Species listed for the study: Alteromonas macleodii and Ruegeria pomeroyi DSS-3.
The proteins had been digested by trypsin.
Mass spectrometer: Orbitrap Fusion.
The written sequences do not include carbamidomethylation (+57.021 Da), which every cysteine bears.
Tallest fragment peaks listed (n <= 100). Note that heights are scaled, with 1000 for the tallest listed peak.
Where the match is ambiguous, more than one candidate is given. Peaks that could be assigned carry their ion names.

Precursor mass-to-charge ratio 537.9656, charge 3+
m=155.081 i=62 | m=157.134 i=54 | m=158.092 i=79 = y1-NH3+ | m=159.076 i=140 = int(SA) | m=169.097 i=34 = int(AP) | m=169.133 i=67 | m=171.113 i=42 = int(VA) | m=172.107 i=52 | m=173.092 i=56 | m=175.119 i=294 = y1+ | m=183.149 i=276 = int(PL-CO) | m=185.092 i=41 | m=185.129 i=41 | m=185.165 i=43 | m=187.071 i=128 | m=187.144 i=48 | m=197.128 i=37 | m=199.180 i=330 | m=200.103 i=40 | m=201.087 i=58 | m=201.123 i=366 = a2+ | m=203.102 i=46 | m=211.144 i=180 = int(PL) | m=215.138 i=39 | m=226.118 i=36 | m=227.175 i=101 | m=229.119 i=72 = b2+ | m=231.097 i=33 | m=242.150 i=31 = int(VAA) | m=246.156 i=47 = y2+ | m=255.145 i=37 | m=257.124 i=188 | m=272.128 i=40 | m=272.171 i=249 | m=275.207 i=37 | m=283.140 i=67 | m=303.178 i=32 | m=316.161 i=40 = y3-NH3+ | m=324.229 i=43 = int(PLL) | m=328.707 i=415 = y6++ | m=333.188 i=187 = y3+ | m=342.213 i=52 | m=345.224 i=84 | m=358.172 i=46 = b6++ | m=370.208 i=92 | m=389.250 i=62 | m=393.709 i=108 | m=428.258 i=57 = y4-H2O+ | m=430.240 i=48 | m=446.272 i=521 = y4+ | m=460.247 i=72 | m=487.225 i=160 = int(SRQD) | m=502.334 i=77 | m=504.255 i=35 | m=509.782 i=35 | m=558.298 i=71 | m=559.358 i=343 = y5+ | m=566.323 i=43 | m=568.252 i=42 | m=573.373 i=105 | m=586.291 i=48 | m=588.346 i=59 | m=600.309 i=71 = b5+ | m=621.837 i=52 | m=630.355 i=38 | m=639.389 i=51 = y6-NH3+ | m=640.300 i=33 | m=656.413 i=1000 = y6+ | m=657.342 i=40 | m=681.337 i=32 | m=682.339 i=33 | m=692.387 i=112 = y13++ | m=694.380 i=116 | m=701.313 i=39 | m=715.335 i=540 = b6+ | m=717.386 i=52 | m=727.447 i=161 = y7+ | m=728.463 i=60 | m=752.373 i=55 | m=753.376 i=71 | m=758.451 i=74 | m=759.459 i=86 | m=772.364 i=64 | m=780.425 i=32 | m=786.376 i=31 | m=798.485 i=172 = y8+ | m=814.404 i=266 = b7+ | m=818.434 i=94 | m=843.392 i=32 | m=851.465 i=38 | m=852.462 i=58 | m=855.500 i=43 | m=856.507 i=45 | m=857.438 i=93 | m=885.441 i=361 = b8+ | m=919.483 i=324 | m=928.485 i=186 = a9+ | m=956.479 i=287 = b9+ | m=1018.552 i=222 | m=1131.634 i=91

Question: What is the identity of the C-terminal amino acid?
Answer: R = arginine.

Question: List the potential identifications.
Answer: DISRQDVAAPLLSAR (prob. 99%)
Likely co-fragmented peptide: LLGAQLVTTEKDAVR [z=3] - b2+ 227.175, y3+ 345.224, y5+ 588.346, y6+ 717.386, y7+ 818.434, y8+ 919.483, y9+ 1018.552, y10+ 1131.634